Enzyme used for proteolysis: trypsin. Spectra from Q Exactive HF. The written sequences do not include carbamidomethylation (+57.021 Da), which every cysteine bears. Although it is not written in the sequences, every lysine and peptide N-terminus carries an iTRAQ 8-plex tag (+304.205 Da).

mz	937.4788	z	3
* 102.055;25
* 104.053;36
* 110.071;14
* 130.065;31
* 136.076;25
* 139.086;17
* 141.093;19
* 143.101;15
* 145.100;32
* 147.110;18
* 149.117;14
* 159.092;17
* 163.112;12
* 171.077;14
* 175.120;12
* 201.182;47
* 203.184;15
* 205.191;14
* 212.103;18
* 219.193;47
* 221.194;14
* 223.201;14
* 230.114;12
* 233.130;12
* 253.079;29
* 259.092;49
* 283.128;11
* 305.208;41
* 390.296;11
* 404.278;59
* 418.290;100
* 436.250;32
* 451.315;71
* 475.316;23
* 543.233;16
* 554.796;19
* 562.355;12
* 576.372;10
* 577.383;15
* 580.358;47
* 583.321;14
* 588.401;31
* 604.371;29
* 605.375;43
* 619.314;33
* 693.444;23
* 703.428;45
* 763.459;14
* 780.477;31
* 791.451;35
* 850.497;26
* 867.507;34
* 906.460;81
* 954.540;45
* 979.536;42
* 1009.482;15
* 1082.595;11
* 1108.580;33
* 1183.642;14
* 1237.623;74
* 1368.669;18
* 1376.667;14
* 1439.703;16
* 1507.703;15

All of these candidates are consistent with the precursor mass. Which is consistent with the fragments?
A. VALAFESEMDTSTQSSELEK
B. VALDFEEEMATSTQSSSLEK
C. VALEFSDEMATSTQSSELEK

Choice B (VALDFEEEMATSTQSSSLEK). Ion types: b and y; matched: 6 for A, 18 for B and 6 for C.

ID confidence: confident, 99%
Labelled peaks: y1 +K = 451.315; y2 +E = 580.358; y3 +L = 693.444; y4 +S = 780.477; y5 +S = 867.507; y6 +S = 954.540; y7 +Q = 1082.595; y8 +T = 1183.642; b1 +V = 404.278; b2 +A = 475.316; b3 +L = 588.401; b4 +D = 703.428; b5 +F = 850.497; b6 +E = 979.536; b7 +E = 1108.580; b8 +E = 1237.623; b9 +M = 1368.669; b10 +A = 1439.703; y2-18 = 562.355; y8-18^2+ = 583.321; internal TQ-18 = 212.103; internal TQ = 230.114; internal EE = 259.092; E immonium = 102.055; M immonium = 104.053